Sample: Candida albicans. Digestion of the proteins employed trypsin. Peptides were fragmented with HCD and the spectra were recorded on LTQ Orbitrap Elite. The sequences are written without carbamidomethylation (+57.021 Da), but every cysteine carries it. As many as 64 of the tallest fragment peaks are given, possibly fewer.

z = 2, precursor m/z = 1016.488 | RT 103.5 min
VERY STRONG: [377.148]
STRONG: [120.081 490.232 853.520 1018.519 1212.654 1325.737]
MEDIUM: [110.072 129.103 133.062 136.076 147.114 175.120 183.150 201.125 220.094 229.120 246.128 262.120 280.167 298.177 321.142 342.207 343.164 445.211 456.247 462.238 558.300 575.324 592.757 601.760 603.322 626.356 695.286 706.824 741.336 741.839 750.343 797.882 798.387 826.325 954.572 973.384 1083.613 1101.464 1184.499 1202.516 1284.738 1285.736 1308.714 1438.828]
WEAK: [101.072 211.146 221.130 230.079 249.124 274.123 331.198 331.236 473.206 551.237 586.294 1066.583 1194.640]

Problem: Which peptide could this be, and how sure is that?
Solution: YQHHEMFQTPISLVTSN
Probability correct: 0.99

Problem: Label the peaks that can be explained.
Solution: 101.072 = Imm-Q | 110.072 = Imm-H | 120.081 = Imm-F | 133.062 = y1 | 136.076 = Imm-Y | 220.094 = y2 | 274.123 = b2-H2O | 280.167 = int PIS-H2O | 298.177 = int PIS | 321.142 = y3 | 551.237 = b8^2 | 592.757 = b9-H2O^2 | 601.760 = b9^2 | 695.286 = b5 | 706.824 = b11^2 | 741.336 = b12-H2O^2 | 741.839 = b12-NH3^2 | 750.343 = b12^2 | 797.882 = b13-H2O^2 | 798.387 = b13-H2O^2 iso1 | 826.325 = b6 | 1101.464 = b8 | 1184.499 = b9-H2O | 1202.516 = b9

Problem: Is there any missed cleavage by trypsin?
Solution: Count: 0.